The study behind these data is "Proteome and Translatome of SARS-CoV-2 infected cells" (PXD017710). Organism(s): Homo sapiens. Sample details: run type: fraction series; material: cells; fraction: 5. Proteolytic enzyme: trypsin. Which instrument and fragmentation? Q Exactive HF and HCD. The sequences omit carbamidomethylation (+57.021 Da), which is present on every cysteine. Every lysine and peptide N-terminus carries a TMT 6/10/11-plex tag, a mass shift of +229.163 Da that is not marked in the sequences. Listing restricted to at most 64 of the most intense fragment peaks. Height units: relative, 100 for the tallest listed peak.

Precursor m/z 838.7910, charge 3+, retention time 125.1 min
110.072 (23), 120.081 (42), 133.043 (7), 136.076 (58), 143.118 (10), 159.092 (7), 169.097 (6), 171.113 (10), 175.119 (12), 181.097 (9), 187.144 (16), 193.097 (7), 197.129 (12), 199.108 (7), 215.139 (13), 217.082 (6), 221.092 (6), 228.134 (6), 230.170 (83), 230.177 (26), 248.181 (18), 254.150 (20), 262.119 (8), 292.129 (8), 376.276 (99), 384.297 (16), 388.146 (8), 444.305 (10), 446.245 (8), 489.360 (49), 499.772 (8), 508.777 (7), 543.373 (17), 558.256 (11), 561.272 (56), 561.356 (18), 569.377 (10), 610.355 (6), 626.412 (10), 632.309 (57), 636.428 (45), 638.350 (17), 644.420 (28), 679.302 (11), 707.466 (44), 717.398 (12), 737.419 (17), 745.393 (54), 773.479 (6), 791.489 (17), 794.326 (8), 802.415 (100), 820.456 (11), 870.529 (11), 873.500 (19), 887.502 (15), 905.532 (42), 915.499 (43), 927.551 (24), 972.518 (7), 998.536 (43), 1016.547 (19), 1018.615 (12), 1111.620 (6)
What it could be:
* SEDALGLTITDNGAGYAFIK | very strong
Formula: C107[13C]8H182N24[15N]2O36
Calculated mass: 2513.3419 Da
Explained intensity: 68%
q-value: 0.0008
Protein's organism: Homo sapiens
Fragment ions: Imm-F at 120.081; Imm-Y at 136.076; internal LG-CO at 143.118; internal LG at 171.113; internal LT-CO at 187.144; internal GY-CO at 193.097; internal LT-H2O at 197.129; internal LT at 215.139; internal TD at 217.082; internal GY at 221.092; tag ion at 230.170; internal AGY at 292.129; y1 at 376.276; internal TDNG at 388.146; b2 at 446.245; y2 at 489.360; b3 at 561.272; b4 at 632.309; y3 at 636.428; y4 at 707.466; a5 at 717.398; b5 at 745.393; b6 at 802.415; y5 at 870.529; a7 at 887.502; b7 at 915.499; y6 at 927.551; b8-H2O at 998.536; b8 at 1016.547; b9-H2O at 1111.620